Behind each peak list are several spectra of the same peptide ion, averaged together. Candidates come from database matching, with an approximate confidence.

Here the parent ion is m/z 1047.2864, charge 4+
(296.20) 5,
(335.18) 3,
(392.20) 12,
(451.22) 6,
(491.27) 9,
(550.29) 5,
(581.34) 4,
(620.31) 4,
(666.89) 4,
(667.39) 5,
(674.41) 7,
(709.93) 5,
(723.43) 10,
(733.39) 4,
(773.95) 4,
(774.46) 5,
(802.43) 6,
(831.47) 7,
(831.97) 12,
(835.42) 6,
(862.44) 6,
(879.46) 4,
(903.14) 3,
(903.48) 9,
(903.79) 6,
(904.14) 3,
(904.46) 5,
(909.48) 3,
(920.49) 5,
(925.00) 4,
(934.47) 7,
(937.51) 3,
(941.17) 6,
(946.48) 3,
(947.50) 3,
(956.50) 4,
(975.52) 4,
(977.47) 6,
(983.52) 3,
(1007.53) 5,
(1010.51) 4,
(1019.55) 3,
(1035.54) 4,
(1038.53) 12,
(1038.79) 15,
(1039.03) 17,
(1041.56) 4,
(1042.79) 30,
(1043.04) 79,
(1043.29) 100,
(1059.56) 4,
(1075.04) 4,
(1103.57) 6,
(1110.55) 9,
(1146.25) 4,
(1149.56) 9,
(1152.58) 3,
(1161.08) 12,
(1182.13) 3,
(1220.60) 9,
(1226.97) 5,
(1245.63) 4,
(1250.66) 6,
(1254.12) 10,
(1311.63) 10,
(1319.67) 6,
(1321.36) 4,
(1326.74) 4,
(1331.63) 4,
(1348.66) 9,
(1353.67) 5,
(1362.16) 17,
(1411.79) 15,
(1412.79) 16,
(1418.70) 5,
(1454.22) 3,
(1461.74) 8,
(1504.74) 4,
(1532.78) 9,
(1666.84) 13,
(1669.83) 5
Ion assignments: y3 335.18 | y4 392.20 | y5 491.27 | y6 620.31 | y7 733.39 | y8 862.44 | y9 977.47 | y11 1149.56 | y12 1220.60 | y13 1348.66 | y14 1461.74 | y15 1532.78 | y16 1669.83 | y16 2+ 835.42 | y19 2+ 1010.51 | y20 2+ 1075.04 | y21 2+ 1110.55 | y22 2+ 1161.08 | y23 2+ 1254.12 | y24 2+ 1311.63 | y25 2+ 1362.16 | y26 2+ 1418.70 | y27 2+ 1454.22 | y28 2+ 1504.74 | b8 937.51 | b18 2+ 1019.55 | y13-NH3 1331.63 | b4-NH3 451.22 | b5-NH3 550.29 | b8-NH3 920.49 | b10-NH3 2+ 581.34 | b12-H2O 2+ 666.89 | b12-NH3 2+ 667.39 | b13-H2O 2+ 723.43 | b14-H2O 2+ 773.95 | b14-NH3 2+ 774.46 | b15-H2O 2+ 831.47 | b15-NH3 2+ 831.97 | b16-NH3 2+ 925.00 | b17-NH3 2+ 975.52 | b21-NH3 2+ 1182.13 | b22-NH3 2+ 1250.66 | precursor-H2O 4+ 1042.79 | precursor-NH3 4+ 1043.04 | precursor-NH3 4+ M+1 1043.29
Call: QPLEVVRDKLTAITDWTAENVHHAIQATADELEVGMGK
Match confidence: 99%
PTMs: none; Monoisotopic mass: 4185.1165 Da; Matched intensity: 68%; Backbone bonds with an ion: 24 of 37; Order taken from the database: Q1-D8, K9-L10, N20-H22, T28-A29, M36-K38

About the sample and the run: Taxon: Escherichia coli. Fragmentation type: HCD.